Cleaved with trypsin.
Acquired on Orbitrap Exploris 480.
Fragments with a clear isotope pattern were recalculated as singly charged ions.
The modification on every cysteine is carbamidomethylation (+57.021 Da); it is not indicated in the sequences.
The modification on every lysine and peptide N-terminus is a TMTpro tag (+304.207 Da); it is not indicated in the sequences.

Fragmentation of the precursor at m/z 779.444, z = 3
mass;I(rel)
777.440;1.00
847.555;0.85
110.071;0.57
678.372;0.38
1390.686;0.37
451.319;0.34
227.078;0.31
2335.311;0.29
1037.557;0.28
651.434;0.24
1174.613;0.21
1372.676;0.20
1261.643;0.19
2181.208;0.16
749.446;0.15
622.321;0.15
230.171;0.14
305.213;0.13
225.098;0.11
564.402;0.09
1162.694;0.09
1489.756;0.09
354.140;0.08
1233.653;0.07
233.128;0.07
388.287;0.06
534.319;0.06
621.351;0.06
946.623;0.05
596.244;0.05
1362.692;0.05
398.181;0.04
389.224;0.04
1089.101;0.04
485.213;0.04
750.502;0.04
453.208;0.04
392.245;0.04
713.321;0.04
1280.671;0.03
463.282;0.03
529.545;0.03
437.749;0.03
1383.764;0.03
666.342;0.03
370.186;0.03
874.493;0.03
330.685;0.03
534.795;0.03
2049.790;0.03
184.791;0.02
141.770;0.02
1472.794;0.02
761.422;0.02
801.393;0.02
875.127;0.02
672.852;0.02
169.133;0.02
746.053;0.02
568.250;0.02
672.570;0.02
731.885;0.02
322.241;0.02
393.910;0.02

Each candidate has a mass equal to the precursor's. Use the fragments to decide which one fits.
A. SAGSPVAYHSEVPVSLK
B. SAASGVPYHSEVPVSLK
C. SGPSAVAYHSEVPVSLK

Answer: B

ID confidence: very high, 99%
Marked peaks:
| m/z | ion |
|---|---|
| 451.319 | y1 |
| 564.402 | y2 |
| 651.434 | y3 |
| 750.502 | y4 |
| 847.555 | y5 |
| 946.623 | y6 |
| 1162.694 | y8 |
| 392.245 | b1 |
| 463.282 | b2 |
| 534.319 | b3 |
| 621.351 | b4 |
| 678.372 | b5 |
| 777.440 | b6 |
| 874.493 | b7 |
| 1037.557 | b8 |
| 1174.613 | b9 |
| 1261.643 | b10 |
| 1390.686 | b11 |
| 1489.756 | b12 |
| 622.321 | b10-H2O²⁺ |
| 1372.676 | b11-H2O |
| 749.446 | a6 |
| 1233.653 | a10 |
| 1362.692 | a11 |
| 225.098 | HS internal |
| 354.140 | HSE internal |
| 398.181 | PYH internal |
| 453.208 | HSEV internal |
| 485.213 | PYHS internal |
| 713.321 | PYHSEV internal |
| 110.071 | immonium H |
| 305.213 | tag ion |